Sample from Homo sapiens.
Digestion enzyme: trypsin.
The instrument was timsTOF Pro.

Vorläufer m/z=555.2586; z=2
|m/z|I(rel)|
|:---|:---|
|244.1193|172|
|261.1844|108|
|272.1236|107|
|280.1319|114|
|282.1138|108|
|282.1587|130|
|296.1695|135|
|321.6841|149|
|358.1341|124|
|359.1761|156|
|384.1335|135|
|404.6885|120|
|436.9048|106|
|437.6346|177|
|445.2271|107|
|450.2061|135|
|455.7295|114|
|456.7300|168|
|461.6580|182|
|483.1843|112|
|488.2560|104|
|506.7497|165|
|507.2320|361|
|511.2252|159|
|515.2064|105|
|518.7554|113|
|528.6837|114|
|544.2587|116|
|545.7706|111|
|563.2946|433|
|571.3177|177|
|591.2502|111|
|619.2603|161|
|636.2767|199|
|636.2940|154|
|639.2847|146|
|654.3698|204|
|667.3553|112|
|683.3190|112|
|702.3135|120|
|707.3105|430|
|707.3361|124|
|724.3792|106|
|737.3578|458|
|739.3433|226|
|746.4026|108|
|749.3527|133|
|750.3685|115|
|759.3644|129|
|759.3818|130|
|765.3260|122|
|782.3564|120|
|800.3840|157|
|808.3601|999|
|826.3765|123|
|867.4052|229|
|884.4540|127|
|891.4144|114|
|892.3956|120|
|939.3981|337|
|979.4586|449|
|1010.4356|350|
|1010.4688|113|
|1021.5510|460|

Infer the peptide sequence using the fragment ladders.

The neutral mass of the precursor (m/z 555.2586, 2+) is 1108.503 Da.

y ions, from the C-terminus, starting at water plus a proton (19.018):
y ion 507.2320: +488.2142 = residues not identified by this step
y ion 636.2767: +129.0447 = E
y ion 707.3105: +71.0338 = A
y ion 808.3601: +101.0496 = T
y ion 939.3981: +131.0380 = M
y ion 1010.4356: +71.0375 = A
MH+ - last y ion: 99.07 = V

Sequence with mass gaps: VAMTAE<488.2142>.

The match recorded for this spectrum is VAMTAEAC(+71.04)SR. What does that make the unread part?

- AC(+71.04)SR: calculated 488.217, observed 488.2142
The whole peptide comes to 1108.501 Da, against 1108.503 measured.

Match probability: 0.99
Explained peaks:
  272.12 int(AEA)
  507.23 y4
  636.28 y5
  707.31 y6
  808.36 y7
  939.40 y8
  1010.44 y9